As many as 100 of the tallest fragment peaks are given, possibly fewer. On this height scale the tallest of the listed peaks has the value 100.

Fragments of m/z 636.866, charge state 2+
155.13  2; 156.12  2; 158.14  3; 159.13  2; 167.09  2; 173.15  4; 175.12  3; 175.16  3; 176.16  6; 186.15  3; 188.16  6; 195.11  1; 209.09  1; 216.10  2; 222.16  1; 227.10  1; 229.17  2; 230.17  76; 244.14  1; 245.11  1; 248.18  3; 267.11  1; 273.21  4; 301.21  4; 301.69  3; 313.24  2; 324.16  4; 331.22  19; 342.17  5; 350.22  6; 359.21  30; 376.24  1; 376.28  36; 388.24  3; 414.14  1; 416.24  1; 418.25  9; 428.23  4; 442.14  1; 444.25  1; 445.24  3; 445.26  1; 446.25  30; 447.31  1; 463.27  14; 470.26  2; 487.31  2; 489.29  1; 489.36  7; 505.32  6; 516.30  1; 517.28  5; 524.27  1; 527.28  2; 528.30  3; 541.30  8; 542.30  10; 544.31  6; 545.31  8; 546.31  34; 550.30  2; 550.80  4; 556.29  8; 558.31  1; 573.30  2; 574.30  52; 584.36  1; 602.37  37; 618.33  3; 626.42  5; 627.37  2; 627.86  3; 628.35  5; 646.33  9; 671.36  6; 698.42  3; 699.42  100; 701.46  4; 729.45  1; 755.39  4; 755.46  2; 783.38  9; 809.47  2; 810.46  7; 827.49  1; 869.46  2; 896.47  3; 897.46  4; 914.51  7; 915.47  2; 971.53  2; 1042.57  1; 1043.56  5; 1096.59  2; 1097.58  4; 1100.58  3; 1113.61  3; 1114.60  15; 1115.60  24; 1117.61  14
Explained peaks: 699.42 = y4, 230.17 = whole tag, 574.30 = b3, 602.37 = y3, 376.28 = y1, 546.31 = a3, 446.25 = b2, 359.21 = b1, 331.22 = a1, 418.25 = a2, 556.29 = b3-H2O, 810.46 = y5-NH3, 914.51 = y6, 505.32 = y2, 671.36 = b4, 350.22 = y4++, 628.35 = precursor-NH3++, 428.23 = b2-H2O, 897.46 = b6, 324.16 = int(PPE), 627.86 = precursor-H2O++, 869.46 = a6, 216.10 = int(SQ), 487.31 = y2-H2O, 809.47 = y5-H2O, 827.49 = y5, 227.10 = int(PE), 195.11 = int(PP), 584.36 = y3-H2O, 209.09 = int(PE-H2O)
First choice: [+229.1629]-ESQPPEK[+229.1629]
Confidence: confident
Chemical formula: C50[13C]8H95N11[15N]2O18
Matched intensity: 64%
Cleavages seen: 6 of 6
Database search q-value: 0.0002
Protein: Neurofilament heavy polypeptide (Nefh, P19246)
Species: Mus musculus

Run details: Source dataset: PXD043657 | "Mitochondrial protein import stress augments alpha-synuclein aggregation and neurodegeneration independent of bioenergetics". Taxon: Mus musculus. Experimental condition: material: spinal cord, Triton X-100 insoluble fraction; extract: 0.5% Triton X-100 insoluble fraction. Protein digestion was performed with trypsin. Acquisition instrument: Orbitrap Fusion Lumos.